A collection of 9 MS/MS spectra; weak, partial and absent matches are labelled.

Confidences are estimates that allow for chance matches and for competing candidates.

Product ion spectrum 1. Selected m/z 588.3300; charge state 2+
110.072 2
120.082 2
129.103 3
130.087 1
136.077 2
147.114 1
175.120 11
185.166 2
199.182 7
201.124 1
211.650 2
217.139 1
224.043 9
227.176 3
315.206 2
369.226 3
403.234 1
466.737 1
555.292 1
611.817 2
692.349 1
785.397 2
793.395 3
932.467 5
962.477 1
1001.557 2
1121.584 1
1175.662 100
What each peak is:
120.082  imm F
175.120  y1
199.182  a2
227.176  b2
403.234  y3
466.737  y8-NH3(2+)
785.397  y7-NH3
932.467  y8-NH3
1001.557  b9
Sequence: LIFGRGEVER [0.90]
Modifications: none; Theoretical neutral mass: 1174.6459 Da; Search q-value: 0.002; Source protein: Probable NADH-dependent butanol dehydrogenase 1 (yugJ, O05239); Position in protein: 12-21

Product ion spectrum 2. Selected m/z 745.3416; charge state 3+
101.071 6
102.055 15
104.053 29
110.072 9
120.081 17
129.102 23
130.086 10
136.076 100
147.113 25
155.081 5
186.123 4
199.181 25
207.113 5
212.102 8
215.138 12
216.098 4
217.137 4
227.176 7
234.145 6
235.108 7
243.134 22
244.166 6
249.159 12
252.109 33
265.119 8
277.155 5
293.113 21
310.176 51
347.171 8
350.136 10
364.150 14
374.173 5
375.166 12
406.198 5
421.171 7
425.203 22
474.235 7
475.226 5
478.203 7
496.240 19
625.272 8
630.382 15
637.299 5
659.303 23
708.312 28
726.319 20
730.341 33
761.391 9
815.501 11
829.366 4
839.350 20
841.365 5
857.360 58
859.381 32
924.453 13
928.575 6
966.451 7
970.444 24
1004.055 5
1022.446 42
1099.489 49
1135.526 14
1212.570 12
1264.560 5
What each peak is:
102.055  imm E
104.053  imm M
110.072  imm H
120.081  imm F
129.102  y1-H2O
130.086  y1-NH3
136.076  imm Y
147.113  y1
207.113  int. AY-CO
212.102  int. NP
215.138  int. IE-CO
235.108  int. AY
243.134  int. IE
249.159  int. LY-CO
252.109  b2
265.119  int. YE-CO
277.155  int. LY
293.113  int. YE
310.176  y2
350.136  int. YAD
364.150  int. YEA
374.173  int. PEF
406.198  int. ELY
421.171  int. AYAD
425.203  y3
478.203  b4
496.240  y4
625.272  b5
659.303  y5
708.312  b6-H2O
726.319  b6
730.341  y6
829.366  a7
839.350  b7-H2O
841.365  y7-H2O
857.360  b7
859.381  y7
970.444  b8
1022.446  y8
1099.489  b9
1135.526  y9
1212.570  b10
Sequence: HNPEFTMIELYEAYADYK [0.99]
Modifications: none; Theoretical neutral mass: 2233.0038 Da; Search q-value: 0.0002; Source protein: Lysine--tRNA ligase (lysS, P37477); Position in protein: 267-284

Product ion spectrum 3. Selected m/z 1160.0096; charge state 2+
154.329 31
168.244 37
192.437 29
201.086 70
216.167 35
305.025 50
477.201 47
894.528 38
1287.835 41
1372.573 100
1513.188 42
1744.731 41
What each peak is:
477.201  b4
1372.573  y11
Sequence: EFAEVSGNLPDEQEMSFFDK [0.60]; alternatively another sequence or form [0.40]

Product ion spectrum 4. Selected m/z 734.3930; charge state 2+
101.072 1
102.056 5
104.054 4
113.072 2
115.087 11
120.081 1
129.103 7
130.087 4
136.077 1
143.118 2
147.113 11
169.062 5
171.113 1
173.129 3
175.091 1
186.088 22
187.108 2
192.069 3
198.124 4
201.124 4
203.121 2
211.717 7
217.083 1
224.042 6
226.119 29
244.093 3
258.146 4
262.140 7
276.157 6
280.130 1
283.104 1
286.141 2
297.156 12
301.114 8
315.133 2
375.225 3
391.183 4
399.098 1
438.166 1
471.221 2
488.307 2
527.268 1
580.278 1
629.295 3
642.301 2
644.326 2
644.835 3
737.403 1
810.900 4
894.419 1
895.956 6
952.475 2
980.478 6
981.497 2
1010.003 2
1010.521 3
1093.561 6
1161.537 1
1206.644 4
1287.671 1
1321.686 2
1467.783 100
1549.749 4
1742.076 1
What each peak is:
101.072  imm Q
102.056  imm E
129.103  y1-H2O
130.087  y1-NH3
147.113  y1
262.140  y2
375.225  y3
488.307  y4
737.403  b6
980.478  b8
1093.561  b9
1206.644  b10
1321.686  b11
1467.783  p
Sequence: [-17.0265]-QIRNEINEILDK [0.90]
Modifications: cyclisation to pyroglutamate on the N-terminus; Theoretical neutral mass: 1466.7729 Da; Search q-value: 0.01; Source protein: Uncharacterized HTH-type transcriptional regulator YpoP (ypoP, P54182); Position in protein: 21-32

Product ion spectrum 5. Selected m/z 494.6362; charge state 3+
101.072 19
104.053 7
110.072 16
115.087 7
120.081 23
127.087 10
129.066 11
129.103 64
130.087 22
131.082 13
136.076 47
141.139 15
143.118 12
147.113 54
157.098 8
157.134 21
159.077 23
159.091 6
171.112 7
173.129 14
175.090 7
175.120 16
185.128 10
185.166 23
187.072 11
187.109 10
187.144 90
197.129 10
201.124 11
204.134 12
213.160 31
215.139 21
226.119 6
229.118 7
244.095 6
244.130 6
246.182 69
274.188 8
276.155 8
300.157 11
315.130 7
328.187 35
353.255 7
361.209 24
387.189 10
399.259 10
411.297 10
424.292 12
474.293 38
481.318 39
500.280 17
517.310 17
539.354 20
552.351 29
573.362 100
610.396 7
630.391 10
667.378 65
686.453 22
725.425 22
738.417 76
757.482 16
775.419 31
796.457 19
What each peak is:
129.103  y1-H2O
130.087  y1-NH3
143.118  a2
147.113  y1
171.112  b2
276.155  y2
573.362  y5
686.453  y6
725.425  b7
757.482  y7
796.457  b8
Sequence: GLITPDKALLAIEK [0.90]
Modifications: none; Theoretical neutral mass: 1480.8865 Da; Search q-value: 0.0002; Source protein: Mersacidin decarboxylase (SC09_Contig28orf00135, A0A0D1KMF7); Position in protein: 169-182

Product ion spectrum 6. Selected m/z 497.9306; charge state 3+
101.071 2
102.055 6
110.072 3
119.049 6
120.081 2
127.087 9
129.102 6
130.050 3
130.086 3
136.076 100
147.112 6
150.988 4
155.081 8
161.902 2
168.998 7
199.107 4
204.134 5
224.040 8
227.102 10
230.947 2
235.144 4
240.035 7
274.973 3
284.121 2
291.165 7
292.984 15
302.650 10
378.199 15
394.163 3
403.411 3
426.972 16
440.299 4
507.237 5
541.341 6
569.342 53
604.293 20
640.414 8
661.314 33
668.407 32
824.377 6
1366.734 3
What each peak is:
102.055  imm E
127.087  int. GP-CO
129.102  y1-H2O
130.086  y1-NH3
136.076  imm Y
147.112  y1
155.081  int. GP
199.107  int. PE-CO
204.134  y2
227.102  int. PE
284.121  int. GPE
291.165  y3
302.650  y6(2+)
378.199  y4
440.299  b4
507.237  y5
541.341  a5
569.342  b5
604.293  y6
640.414  a6
661.314  y7
668.407  b6
824.377  y8
Sequence: GRIIEVYGPESSGK [0.99]
Modifications: none; Theoretical neutral mass: 1490.7729 Da; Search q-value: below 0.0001; Source protein: Protein RecA (recA, P16971); Position in protein: 57-70

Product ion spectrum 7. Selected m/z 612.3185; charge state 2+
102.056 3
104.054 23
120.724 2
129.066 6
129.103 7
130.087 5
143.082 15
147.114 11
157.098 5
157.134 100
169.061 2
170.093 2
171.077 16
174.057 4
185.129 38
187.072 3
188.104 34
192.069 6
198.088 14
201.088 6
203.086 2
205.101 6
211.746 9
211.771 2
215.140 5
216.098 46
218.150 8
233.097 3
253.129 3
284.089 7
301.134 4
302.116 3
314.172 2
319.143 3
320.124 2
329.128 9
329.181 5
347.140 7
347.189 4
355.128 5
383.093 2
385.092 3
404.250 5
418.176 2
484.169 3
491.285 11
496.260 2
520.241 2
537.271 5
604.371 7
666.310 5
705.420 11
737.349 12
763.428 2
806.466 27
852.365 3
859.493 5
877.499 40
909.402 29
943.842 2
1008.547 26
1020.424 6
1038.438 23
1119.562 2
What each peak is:
104.054  imm M
129.103  y1-H2O
130.087  y1-NH3
147.114  y1
188.104  a2
198.088  b2-H2O
203.086  int. MA
205.101  int. TM-CO
215.140  int. TL
216.098  b2
233.097  int. TM
319.143  a3
329.128  b3-H2O
347.140  b3
404.250  y4
418.176  b4
491.285  y5
496.260  y10-NH3(2+)
604.371  y6
705.420  y7
806.466  y8
859.493  y9-H2O
877.499  y9
1008.547  y10
Sequence: NTMATTLSGTVK [0.99]
Modifications: none; Theoretical neutral mass: 1222.6227 Da; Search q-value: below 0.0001; Source protein: Oligopeptidase PepF (pepF, O31605); Position in protein: 296-307

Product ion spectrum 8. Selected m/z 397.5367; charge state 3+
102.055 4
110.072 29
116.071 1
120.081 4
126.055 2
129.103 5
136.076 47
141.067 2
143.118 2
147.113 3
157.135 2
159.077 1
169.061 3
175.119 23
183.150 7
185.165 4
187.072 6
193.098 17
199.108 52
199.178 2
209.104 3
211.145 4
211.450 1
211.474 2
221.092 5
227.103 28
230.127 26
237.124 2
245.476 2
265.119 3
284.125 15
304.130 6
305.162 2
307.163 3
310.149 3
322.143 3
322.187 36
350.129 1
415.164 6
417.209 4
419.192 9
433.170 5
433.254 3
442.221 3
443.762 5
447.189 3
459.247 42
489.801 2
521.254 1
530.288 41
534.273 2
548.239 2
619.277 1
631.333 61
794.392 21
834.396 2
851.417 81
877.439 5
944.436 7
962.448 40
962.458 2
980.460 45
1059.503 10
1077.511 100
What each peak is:
102.055  imm E
110.072  imm H
120.081  imm F
136.076  imm Y
159.077  int. EG-CO
169.061  int. EG-H2O
175.119  y1
183.150  a2
187.072  int. EG
193.098  int. GY-CO
199.108  int. PE-CO
209.104  int. AH
211.145  b2
221.092  int. GY
227.103  int. PE
230.127  y3(2+)
237.124  int. YT-CO
265.119  int. YT
284.125  int. PEG
305.162  y2-NH3
307.163  y5-H2O(2+)
310.149  int. TAH
322.187  y2
417.209  y7-H2O(2+)
442.221  y3-NH3
447.189  int. PEGY
459.247  y3
530.288  y4
548.239  int. PEGYT
619.277  int. PEGYTA
631.333  y5
794.392  y6
834.396  y7-NH3
851.417  y7
962.448  y8-H2O
980.460  y8
1059.503  y9-H2O
1077.511  y9
Sequence: LPEGYTAHFR [0.99]
Modifications: none; Theoretical neutral mass: 1189.5880 Da; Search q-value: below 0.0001; Source protein: Sucrose-6-phosphate hydrolase (sacA, P07819); Position in protein: 152-161

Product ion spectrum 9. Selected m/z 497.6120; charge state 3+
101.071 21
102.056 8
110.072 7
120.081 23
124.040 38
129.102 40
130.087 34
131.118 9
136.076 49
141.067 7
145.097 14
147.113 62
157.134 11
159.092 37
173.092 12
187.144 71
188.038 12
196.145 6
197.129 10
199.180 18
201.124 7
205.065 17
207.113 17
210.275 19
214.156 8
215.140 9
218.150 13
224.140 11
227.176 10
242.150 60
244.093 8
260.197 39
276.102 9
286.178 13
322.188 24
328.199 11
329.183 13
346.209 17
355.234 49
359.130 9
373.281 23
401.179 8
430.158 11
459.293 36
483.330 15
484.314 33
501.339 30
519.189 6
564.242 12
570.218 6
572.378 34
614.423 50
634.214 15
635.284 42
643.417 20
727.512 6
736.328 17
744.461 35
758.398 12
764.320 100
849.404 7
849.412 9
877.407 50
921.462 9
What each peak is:
101.071  imm Q
102.056  imm E
129.102  y1-H2O
130.087  y1-NH3
136.076  imm Y
147.113  y1
187.144  y3(2+)
199.180  int. LI-CO
207.113  a2
214.156  int. IQ-CO
227.176  int. LI
242.150  int. IQ
260.197  y2
355.234  int. LIQ
373.281  y3
401.179  int. RED
483.330  y4-H2O
484.314  y4-NH3
501.339  y4
564.242  int. YRED
614.423  y5
635.284  b5
727.512  y6
736.328  a6
764.320  b6
849.412  a7
877.407  b7
Sequence: AYREDELIQLLK [0.99]
Modifications: none; Theoretical neutral mass: 1489.8140 Da; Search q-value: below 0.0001; Source protein: Putative 2-hydroxyacid dehydrogenase YoaD (yoaD, O34815); Position in protein: 46-57

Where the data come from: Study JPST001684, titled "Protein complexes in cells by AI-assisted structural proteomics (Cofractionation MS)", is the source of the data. The sample analysed here came from Bacillus subtilis subsp. subtilis str. 168. Digestion enzyme: trypsin. Acquired on Q Exactive.